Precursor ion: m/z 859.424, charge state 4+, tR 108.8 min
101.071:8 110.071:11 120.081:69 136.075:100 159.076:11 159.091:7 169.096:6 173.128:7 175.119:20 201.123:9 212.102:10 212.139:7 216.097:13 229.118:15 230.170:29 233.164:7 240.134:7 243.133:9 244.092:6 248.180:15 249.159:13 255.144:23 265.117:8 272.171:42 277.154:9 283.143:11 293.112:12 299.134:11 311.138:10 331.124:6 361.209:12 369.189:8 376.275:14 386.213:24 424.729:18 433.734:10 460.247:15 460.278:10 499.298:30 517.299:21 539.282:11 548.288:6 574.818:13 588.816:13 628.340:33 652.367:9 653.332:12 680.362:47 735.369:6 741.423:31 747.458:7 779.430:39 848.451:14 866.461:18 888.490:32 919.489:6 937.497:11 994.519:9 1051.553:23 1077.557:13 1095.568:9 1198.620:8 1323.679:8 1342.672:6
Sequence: [TMT6plex]-MVGYVSAGTVEYLYSQDGSFYFLELNPR
ID confidence: 0.99
Intensity explained: 82%; Cleavages seen: 20 of 27; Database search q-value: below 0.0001; Taxon: Mus musculus; Observed mass: 3433.667 Da
Annotated peaks: Q immonium at 101.07, F immonium at 120.08, Y immonium at 136.08, SA internal at 159.08, TV-CO internal at 173.13, y1 at 175.12, TV internal at 201.12, NP internal at 212.10, SQ internal at 216.10, VE internal at 229.12, cleaved tag at 230.17, LE internal at 243.13, QD internal at 244.09, YL-CO internal at 249.16, y2-NH3 at 255.14, EY-CO internal at 265.12, y2 at 272.17, YL internal at 277.15, FY-CO internal at 283.14, EY internal at 293.11, FY internal at 311.14, SQD internal at 331.12, b1 at 361.21, y3-NH3 at 369.19, y3 at 386.21, b2 at 460.28, y4 at 499.30, b3 at 517.30, y5 at 628.34, a4 at 652.37, b4 at 680.36, y6 at 741.42, b5 at 779.43, b6-H2O at 848.45, b6 at 866.46, y7 at 888.49, b7-H2O at 919.49, b7 at 937.50, b8 at 994.52, y8 at 1051.55, b9-H2O at 1077.56, b9 at 1095.57, y9 at 1198.62, b11 at 1323.68, y11 at 1342.67

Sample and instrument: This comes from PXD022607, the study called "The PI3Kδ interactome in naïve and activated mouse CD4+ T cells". This sample is of Mus musculus origin. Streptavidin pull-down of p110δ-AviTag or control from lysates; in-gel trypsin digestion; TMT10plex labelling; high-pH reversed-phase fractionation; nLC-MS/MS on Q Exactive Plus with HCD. Sample conditions: material: CD4+ T cell blasts; extract: streptavidin affinity purification; mixed: p110δ-AviTag vs control pull-down, unstimulated vs TCR-stimulated. Protease for the digest: trypsin. The spectra come from Q Exactive Plus, and fragmentation was by HCD.